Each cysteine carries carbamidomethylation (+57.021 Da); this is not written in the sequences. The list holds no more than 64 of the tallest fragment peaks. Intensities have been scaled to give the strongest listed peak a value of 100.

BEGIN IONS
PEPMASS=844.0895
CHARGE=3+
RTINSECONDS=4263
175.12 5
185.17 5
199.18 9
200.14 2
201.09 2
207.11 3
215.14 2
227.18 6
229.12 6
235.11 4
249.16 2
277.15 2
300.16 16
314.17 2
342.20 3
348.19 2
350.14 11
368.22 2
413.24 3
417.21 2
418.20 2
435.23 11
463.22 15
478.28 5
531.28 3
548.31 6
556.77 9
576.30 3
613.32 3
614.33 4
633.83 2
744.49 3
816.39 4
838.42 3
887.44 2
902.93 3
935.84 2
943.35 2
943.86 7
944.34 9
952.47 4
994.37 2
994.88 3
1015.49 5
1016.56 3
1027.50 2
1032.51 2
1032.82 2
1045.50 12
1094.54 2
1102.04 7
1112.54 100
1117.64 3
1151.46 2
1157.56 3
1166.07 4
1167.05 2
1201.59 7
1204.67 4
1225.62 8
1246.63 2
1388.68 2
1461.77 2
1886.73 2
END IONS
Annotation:
175.12  y1 +R
478.28  y4 +GVF
633.83  y11++
902.93  y15++
952.47  y16++ +V
1045.50  y18++ +GE
1102.04  y19++ +L
1166.07  y20++ +Q
1201.59  y21++ +A
200.14  b2 +KA
1157.56  y20-NH3++
838.42  precursor-NH3+++
Proposed peptide: KAQLGEVFEFDRTSLESDGVFR (high, 90%)
Molecular formula: C112H172N30O37
Error: -1.3 ppm
Matched intensity: 15%
Protein match: Photosystem II CP47 reaction center protein (psbB, D1J718)
Protein positions: 424-445
Protein's organism: Ectocarpus siliculosus
Neutral mass: 2529.247 Da
Stretches of unproven order: G5-E6, F8-D11, R12-D18, G19-F21

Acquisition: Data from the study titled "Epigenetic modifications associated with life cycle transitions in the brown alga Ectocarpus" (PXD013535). Sample origin: Ectocarpus siliculosus. Histones acid-extracted from isolated nuclei, TCA-precipitated, separated on 14% SDS-PAGE; bands excised and digested with trypsin/LysC (or chymotrypsin, ArgC, elastase); nanoLC-MS/MS on Q Exactive HF-X or TripleTOF 6600, Mascot search. Conditions of this sample: strain: Ec32; material: histones from isolated nuclei; extract: acid-extracted histones, SDS-PAGE gel band, protease digest. Digested with trypsin. Instrument: Q Exactive HF-X, HCD.